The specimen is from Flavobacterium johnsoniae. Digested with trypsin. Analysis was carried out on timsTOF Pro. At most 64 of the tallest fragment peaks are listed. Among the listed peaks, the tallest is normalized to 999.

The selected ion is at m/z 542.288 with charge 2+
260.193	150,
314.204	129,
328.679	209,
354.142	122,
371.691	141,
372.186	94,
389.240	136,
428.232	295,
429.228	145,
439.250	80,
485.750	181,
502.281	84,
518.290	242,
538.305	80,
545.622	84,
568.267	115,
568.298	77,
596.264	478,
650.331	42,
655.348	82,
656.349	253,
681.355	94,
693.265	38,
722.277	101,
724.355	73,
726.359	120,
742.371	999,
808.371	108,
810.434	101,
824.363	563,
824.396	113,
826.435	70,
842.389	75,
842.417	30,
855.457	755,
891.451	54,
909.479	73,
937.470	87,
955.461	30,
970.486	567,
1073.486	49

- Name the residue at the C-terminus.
  It is lysine (K).

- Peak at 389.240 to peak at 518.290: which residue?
  It works out to 129.050, which fits glutamate (E) (residue mass 129.043).

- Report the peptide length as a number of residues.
  A total of 9 residues.

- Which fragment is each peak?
  y2 (260.193) | y3 (389.240) | y4 (518.290) | y5 (655.348) | y6 (742.371) | y6²⁺ (371.691) | y7 (855.457) | y7²⁺ (428.232) | y8 (970.486) | y8²⁺ (485.750) | b4 (429.228) | b7 (824.363) | b8 (937.470) | y6-H2O (724.355) | a3 (314.204) | internal-SHE (354.142)

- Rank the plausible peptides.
  LDISHEELK
ID confidence: 99%

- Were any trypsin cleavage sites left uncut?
  Count: 0.

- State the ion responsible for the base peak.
  For m/z 742.371, the assignment is y6: the last 6 residues (SHEELK), charge 1+.